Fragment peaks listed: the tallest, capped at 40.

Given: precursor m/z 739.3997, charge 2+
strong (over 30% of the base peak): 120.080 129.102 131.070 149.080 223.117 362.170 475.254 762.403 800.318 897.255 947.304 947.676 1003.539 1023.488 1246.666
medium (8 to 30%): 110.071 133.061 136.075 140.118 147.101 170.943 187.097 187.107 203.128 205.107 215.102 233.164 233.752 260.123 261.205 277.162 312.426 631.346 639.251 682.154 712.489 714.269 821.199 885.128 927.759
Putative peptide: DVFIIQTVSKDVN
ID confidence: 99%
Other contenders: n/a
Elemental formula: C66H108N16O22; Calculated mass: 1476.7824 Da; Intensity explained: 37%; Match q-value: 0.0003; Taxon: Bos taurus; Precursor neutral mass: 1476.785 Da; Residues whose order the peaks leave open: D1-V2, I5-Q6, T7-S9, K10-D11
Annotation: {"120.080": "imm. F", "133.061": "y1", "187.107": "a2", "215.102": "b2", "362.170": "b3", "475.254": "b4", "762.403": "y7", "1003.539": "b9", "1246.666": "b11"}

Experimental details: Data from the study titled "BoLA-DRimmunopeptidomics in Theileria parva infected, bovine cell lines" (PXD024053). Organism: Bos taurus. Measurement was carried out with no protease digestion.